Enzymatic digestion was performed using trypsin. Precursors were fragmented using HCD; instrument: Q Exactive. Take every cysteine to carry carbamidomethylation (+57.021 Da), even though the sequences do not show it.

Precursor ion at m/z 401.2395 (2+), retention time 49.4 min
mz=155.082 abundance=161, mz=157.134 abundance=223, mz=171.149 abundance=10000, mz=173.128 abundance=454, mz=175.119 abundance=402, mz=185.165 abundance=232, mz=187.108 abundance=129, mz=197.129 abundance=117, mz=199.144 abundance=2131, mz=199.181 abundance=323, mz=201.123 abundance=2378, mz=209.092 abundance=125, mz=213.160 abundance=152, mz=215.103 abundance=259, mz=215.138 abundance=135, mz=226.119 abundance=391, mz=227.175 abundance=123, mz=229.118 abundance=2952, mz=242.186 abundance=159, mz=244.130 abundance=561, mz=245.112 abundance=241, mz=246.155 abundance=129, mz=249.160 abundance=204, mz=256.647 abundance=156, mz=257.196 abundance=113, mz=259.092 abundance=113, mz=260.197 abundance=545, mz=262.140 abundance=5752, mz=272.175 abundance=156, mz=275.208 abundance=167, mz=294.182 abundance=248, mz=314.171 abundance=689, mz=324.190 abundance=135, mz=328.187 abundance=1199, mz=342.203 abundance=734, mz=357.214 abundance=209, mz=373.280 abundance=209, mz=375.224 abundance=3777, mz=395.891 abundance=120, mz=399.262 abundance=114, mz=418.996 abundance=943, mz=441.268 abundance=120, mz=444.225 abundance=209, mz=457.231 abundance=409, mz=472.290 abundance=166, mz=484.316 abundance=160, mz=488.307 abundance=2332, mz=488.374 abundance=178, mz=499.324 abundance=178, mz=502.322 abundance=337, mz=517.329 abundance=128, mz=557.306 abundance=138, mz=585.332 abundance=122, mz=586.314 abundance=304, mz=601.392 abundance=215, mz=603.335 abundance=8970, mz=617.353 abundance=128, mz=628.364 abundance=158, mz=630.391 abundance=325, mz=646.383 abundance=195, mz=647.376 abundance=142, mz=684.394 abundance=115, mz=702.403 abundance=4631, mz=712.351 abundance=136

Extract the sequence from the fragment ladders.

Precursor m/z 401.2395 at 2+ works out to 800.464 Da neutral mass.

Reading the y ions from the C-terminus, with water plus a proton (19.018) as the start:
y2 262.140: +243.122 = a gap that may be D + K, or R + S (this step gives no order)
y3 375.224: +113.084 = L/I
y4 488.307: +113.083 = L/I
y5 603.335: +115.028 = D
y6 702.403: +99.068 = V
Interval from the last y ion to the full peptide (MH+): 99.07 = V

Reading the b ions from the N-terminus, with a proton (1.007) as the start:
b2 199.144: +198.137 = maybe V + V
b3 314.171: +115.027 = D

Putting the steps together: VVDLL[243.122 Da]. This is not a full sequence. Each L may be isoleucine.

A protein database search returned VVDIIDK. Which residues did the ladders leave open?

DK weighs 243.122, for the gap of 243.122.
Its calculated mass is 800.464 Da, and the precursor gives 800.464.

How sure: confident
Annotated peaks: 171.15: a2, 603.34: y5, 262.14: y2, 702.40: y6, 375.22: y3, 229.12: internal-DI, 201.12: internal-DI-CO, 488.31: y4, 199.14: b2, 328.19: internal-VDI, 342.20: internal-DII, 314.17: b3, 244.13: y2-H2O, 457.23: internal-DIID, 199.18: internal-II-CO, 586.31: y5-NH3, 215.10: internal-VD, 245.11: y2-NH3, 357.21: y3-H2O, 187.11: internal-VD-CO, 227.18: internal-II, 441.27: internal-VDII, 684.39: y6-H2O